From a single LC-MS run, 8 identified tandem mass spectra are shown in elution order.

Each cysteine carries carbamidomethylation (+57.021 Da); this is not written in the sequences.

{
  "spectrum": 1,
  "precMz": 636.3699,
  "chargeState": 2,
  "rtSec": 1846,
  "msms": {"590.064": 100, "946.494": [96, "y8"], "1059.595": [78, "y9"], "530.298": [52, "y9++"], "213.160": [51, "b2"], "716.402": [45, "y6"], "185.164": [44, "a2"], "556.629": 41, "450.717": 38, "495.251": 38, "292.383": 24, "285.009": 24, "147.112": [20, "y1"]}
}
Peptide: LVLTEGERLNK, 0.90

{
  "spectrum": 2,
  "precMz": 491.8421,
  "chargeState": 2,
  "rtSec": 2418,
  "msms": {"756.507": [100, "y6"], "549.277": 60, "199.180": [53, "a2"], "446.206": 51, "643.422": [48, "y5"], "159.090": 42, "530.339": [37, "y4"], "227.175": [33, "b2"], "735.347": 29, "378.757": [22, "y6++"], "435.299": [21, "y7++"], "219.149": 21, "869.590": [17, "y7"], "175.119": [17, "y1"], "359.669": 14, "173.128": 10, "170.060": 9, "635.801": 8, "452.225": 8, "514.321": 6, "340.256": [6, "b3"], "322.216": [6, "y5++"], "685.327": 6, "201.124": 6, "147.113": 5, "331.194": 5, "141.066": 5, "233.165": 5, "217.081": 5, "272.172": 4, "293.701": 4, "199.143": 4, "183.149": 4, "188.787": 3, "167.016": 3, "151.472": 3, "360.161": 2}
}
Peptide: LLLLNLKR, 0.95

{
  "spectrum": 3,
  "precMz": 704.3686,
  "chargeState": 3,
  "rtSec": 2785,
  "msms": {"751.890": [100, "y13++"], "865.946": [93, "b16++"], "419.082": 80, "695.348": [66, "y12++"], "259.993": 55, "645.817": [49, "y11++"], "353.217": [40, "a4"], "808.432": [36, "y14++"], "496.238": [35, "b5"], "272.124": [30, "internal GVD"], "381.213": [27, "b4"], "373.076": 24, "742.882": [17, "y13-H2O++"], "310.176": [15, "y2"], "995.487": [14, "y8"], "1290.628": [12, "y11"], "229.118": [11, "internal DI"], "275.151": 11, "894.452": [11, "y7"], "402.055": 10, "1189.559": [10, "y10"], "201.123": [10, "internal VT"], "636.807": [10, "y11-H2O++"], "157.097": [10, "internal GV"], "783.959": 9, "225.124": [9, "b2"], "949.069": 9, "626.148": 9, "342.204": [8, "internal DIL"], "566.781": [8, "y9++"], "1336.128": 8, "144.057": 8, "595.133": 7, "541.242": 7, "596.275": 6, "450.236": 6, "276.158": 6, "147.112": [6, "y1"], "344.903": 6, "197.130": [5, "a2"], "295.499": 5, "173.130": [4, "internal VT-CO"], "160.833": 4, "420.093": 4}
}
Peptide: (pyro)-QLGVDILVTGHTHQFTAYK, 0.99

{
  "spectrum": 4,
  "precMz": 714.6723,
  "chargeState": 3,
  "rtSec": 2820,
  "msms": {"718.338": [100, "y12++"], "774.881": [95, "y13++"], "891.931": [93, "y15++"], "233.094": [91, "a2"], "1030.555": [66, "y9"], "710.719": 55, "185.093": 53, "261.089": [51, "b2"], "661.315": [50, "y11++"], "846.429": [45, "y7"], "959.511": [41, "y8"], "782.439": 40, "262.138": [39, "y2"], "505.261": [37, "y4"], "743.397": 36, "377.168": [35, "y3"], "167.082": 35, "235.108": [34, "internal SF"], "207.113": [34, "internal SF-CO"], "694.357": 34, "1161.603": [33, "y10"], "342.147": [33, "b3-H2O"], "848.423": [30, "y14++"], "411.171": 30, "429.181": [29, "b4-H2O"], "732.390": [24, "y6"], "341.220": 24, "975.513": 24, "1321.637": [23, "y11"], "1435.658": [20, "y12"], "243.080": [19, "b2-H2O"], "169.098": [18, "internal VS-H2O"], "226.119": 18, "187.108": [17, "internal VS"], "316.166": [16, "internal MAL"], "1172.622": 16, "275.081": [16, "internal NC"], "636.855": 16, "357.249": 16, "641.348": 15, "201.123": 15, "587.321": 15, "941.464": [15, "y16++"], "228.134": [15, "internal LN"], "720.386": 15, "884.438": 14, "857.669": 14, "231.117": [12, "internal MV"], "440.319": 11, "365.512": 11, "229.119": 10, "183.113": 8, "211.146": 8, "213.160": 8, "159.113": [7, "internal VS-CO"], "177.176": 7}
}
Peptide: EMVSFLNCMALNNIKDDK, 0.99

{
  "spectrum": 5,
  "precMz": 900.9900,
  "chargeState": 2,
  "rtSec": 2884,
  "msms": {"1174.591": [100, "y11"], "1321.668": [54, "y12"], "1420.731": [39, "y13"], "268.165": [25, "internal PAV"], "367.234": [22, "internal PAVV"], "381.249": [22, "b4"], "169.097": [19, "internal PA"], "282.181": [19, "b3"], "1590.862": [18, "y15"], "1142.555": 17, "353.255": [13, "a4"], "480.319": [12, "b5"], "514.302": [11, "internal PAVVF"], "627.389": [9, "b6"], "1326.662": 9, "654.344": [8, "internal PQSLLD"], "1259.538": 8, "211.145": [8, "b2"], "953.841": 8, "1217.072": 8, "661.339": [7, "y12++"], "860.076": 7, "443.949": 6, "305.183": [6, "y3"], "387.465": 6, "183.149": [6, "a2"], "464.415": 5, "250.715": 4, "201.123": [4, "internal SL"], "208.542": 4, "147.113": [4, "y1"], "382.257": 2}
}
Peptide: IPAVVFPQSLLDTDASK, 0.90

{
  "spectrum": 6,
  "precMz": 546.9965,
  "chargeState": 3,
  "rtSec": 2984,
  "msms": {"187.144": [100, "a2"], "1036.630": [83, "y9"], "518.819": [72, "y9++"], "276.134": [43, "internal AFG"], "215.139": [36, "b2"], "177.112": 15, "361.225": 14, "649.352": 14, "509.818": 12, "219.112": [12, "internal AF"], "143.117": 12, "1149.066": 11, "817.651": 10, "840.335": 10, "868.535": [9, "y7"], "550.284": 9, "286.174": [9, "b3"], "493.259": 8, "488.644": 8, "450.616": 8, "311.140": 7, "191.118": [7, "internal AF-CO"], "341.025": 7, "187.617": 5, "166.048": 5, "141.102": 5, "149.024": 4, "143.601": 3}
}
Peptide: TLAFGIPAIMHVLKK, 0.90

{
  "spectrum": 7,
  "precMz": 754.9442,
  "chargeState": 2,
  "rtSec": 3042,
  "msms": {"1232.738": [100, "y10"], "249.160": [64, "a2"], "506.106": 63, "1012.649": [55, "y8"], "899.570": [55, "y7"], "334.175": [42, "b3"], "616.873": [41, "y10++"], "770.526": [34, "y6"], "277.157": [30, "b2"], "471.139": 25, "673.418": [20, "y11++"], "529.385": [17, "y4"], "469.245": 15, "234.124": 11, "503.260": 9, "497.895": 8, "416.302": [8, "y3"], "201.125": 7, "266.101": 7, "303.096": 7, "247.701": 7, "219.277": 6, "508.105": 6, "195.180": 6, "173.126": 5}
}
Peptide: YLGYLEQLLRLK, 0.99

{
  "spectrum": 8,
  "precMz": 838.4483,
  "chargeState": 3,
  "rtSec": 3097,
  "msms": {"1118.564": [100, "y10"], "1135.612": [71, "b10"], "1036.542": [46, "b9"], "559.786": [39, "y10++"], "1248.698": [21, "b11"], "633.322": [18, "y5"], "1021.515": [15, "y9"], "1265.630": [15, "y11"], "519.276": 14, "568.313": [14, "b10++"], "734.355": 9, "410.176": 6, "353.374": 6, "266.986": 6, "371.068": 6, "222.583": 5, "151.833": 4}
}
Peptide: KGNLFVTFEVLFPSSLTDDQKK, 0.90

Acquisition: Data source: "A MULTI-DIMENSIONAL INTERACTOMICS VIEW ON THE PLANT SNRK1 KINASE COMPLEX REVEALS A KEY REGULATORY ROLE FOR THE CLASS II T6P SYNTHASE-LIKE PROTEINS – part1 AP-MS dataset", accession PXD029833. In terms of species, the sample is from Arabidopsis thaliana. Peptides were generated by digestion with trypsin.